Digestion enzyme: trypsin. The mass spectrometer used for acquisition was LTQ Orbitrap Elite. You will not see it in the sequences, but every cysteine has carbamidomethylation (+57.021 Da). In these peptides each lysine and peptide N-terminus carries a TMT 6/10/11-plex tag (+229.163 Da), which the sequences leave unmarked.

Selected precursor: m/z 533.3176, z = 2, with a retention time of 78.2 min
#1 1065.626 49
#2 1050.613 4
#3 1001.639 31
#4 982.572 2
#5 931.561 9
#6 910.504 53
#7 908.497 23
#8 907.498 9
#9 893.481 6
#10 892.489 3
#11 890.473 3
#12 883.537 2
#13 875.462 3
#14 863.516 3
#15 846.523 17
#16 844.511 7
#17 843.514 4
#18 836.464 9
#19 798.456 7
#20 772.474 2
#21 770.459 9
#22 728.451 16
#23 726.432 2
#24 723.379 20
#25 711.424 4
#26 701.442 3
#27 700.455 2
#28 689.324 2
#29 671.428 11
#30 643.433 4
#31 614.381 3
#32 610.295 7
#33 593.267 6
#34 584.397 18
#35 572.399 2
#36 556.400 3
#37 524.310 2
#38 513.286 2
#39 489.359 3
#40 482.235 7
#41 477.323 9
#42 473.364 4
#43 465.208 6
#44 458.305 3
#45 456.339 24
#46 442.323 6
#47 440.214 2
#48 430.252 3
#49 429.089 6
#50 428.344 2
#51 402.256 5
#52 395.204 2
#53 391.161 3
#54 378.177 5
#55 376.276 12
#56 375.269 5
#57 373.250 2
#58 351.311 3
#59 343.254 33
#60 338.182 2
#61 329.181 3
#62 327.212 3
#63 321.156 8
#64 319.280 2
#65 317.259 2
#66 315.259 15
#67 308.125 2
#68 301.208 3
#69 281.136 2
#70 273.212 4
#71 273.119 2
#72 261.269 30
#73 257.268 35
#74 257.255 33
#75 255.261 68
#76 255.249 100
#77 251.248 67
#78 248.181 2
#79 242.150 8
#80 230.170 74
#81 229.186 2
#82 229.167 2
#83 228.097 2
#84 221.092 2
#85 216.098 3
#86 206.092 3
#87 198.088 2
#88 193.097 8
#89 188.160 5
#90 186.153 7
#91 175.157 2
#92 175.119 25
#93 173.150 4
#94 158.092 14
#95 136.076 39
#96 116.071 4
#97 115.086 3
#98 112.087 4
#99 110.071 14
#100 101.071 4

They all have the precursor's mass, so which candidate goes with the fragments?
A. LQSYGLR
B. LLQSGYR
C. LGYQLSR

The answer is B.

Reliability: 99%
Assigned peaks:
intact tag	230.170
precursor	1065.626
imm(Y)	136.076
b1	343.254
y1	175.119
b2	456.339
y6	723.379
b3	584.397
b5	728.451
a1	315.259
y1-NH3	158.092
b4	671.428
y2-NH3	321.156
y5	610.295
y4	482.235
y4-NH3	465.208
y5-NH3	593.267
y3-NH3	378.177
a4	643.433
imm(R-NH3)	112.087
imm(Q)	101.071
b5-NH3	711.424
a3	556.400
internal-LQS	329.181
a2	428.344
internal-SGY	308.125
y3	395.204
internal-QSG	273.119
a5	700.455
y2	338.182
precursor-H2O++	524.310